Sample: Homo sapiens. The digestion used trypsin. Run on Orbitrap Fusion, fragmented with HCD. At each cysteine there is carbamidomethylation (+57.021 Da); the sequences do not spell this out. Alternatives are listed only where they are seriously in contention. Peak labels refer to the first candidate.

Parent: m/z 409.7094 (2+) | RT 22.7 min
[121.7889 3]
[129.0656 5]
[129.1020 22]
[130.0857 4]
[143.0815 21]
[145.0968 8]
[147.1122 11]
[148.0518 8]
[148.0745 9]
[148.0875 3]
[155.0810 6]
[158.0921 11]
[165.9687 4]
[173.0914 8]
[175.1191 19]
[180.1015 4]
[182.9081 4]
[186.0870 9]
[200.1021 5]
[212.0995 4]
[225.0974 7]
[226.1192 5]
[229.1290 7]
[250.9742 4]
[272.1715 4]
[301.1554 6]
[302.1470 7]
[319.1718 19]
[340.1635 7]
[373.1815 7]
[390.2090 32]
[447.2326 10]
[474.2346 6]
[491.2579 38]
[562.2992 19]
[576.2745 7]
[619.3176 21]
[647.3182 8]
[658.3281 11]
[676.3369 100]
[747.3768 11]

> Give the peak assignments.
{"y1": 175.1191, "y3": 319.1718, "y4": 390.2090, "y5": 491.2579, "y6": 562.2992, "y7": 619.3176, "y8": 676.3369, "y9": 747.3768, "b2": 143.0815, "b3": 200.1021, "y1-NH3": 158.0921, "y3-NH3": 302.1470, "y4-NH3": 373.1815, "y5-NH3": 474.2346, "y7-H2O²⁺": 301.1554, "y8-H2O": 658.3281, "int. AG": 129.0656, "int. AT-CO": 145.0968, "int. AT-H2O": 155.0810, "int. AT": 173.0914, "int. AGG": 186.0870}

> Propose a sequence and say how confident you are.
1. AAGGATAGSR [0.99]

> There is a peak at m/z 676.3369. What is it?
m/z 676.3369 represents y8, namely the last 8 residues (GGATAGSR), charge 1+.

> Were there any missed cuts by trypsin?
The peptide contains none.

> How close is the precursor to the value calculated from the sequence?
0.0 ppm, based on a calculated m/z of 409.7094.